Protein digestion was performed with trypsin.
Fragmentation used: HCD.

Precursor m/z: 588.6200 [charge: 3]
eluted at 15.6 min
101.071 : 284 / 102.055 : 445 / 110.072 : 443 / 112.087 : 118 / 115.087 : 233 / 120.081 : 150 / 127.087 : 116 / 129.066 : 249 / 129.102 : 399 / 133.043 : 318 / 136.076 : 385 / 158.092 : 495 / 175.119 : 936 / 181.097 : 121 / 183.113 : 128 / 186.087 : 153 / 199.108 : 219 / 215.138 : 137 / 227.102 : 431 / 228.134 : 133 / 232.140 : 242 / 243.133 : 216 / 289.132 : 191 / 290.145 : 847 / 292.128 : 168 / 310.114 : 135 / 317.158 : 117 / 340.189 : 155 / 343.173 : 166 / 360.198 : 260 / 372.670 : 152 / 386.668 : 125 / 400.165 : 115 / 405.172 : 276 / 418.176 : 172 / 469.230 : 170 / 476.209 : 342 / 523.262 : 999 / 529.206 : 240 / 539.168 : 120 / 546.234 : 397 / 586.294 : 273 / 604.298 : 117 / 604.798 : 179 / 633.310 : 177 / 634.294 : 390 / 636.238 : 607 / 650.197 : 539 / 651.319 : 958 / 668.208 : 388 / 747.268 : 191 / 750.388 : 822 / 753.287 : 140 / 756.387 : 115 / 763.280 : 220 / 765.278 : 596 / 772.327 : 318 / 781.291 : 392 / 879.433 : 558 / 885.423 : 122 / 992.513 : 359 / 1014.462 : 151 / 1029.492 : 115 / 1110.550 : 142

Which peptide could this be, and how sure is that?
  C(+57.02)KEQPELEVQYQGR, near certain

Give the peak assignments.
y1+ = 175.119, y2+ = 232.140, y3+ = 360.198, y4+ = 523.262, y5+ = 651.319, y6+ = 750.388, y7+ = 879.433, y8+ = 992.513, b2+ = 289.132, b3+ = 418.176, b4+ = 546.234, b6+ = 772.327, b6++ = 386.668, b8+ = 1014.462, y1-NH3+ = 158.092, y3-NH3+ = 343.173, y5-NH3+ = 634.294, b3-H2O+ = 400.165, b4-NH3+ = 529.206, a1+ = 133.043, internal QG = 186.087, internal PE-CO = 199.108, internal EL-CO = 215.138, internal PE = 227.102, internal VQ = 228.134, internal EL = 243.133, internal QY = 292.128, internal PEL = 340.189, internal PELE = 469.230, immonium Q = 101.071, immonium E = 102.055, immonium R-NH3 = 112.087, immonium Y = 136.076

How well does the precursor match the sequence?
The deviation from the calculated m/z of 588.6176 is +4.2 ppm.

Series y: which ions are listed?
y1, y2, y3, y4, y5, y6, y7 and y8.

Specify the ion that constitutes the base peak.
m/z 523.262 represents y4+, namely the last 4 residues (YQGR), charge 1+.